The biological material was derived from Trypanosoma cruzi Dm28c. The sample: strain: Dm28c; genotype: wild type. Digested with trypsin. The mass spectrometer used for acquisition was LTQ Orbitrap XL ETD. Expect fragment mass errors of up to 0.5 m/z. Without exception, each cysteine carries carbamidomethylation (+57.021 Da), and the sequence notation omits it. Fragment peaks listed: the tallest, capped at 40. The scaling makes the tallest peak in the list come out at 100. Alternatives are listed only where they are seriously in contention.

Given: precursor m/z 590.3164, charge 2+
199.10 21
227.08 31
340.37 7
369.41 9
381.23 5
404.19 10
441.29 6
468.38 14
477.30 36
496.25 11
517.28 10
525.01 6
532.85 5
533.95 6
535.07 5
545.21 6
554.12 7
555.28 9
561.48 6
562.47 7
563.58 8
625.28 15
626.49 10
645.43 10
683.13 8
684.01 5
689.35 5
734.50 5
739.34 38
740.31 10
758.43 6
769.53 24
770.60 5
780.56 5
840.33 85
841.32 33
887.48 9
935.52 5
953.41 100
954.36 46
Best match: LLITNEDYAK, confident, 99%
PTMs: none
Formula: C53H86N12O18
Calculated mass: 1178.6183 Da
Mass error: -0.0 ppm
Explained intensity: 74%
Bonds covered: 7 of 9
Source protein: ATP-dependent RNA helicase (TCDM_04530, V5BGH6)
Residues: 399-408
Organism: Trypanosoma cruzi
Order taken from the database: Y8-K10
Assignments: 381.23 is y3, 496.25 is y4, 625.28 is y5, 739.34 is y6, 840.33 is y7, 953.41 is y8, 477.30 is y8(2+), 533.95 is y9(2+), 227.08 is b2, 340.37 is b3, 441.29 is b4, 555.28 is b5, 935.52 is y8-H2O, 468.38 is y8-H2O(2+), 199.10 is a2, 740.31 is y6 iso1, 841.32 is y7 iso1, 954.36 is y8 iso1